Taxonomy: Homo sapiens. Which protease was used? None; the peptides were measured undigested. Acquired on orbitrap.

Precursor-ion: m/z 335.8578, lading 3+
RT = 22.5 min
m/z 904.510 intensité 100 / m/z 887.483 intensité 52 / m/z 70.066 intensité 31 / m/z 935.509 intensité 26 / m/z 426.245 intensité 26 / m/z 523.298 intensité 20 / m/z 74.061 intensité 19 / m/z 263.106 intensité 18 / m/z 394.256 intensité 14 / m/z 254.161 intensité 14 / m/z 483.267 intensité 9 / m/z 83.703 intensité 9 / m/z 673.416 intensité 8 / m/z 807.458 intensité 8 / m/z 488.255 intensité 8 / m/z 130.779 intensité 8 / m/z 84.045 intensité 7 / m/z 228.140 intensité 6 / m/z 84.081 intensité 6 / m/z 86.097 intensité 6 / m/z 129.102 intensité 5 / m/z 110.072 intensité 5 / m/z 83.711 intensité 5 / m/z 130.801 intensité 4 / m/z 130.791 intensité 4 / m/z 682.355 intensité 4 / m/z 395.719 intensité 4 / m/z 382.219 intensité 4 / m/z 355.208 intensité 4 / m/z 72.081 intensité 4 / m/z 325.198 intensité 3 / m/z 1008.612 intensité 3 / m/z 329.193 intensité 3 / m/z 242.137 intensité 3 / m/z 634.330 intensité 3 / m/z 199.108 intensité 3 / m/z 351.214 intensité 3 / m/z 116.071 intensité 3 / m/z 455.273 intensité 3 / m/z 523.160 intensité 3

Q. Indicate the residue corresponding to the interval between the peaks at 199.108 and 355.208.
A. The match is arginine (R): gap 156.100, residue mass 156.101.

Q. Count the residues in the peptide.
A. Residues: 9.

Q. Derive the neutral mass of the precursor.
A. By the relation M = (m/z − 1.00728) × 3, M is 1004.552 Da.

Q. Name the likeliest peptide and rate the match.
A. TPRQPPRGP
Assignment confidence: 99%

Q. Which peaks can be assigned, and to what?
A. P immonium 70.066; a1 74.061; Q-NH3 immonium 84.045; y1 116.071; b2 199.108; b4^2+ 242.137; int PR 254.161; y3 329.193; int PPR 351.214; b3 355.208; int PRQ 382.219; y7-NH3^2+ 395.719; y4 426.245; a4 455.273; b4 483.267; y5 523.298; y6-NH3 634.330; y7 807.458; y8-NH3 887.483; y8 904.510

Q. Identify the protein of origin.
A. F-box/LRR-repeat protein 6 (FBXL6, Q8N531), residues 67 to 75.

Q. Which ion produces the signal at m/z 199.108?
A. Assignment for m/z 199.108: b2, i.e. the first 2 residues (TP), charge 1+.

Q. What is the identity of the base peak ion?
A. m/z 904.510: y8, the last 8 residues (PRQPPRGP), charge 1+.

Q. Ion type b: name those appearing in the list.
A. b2, b3 and b4.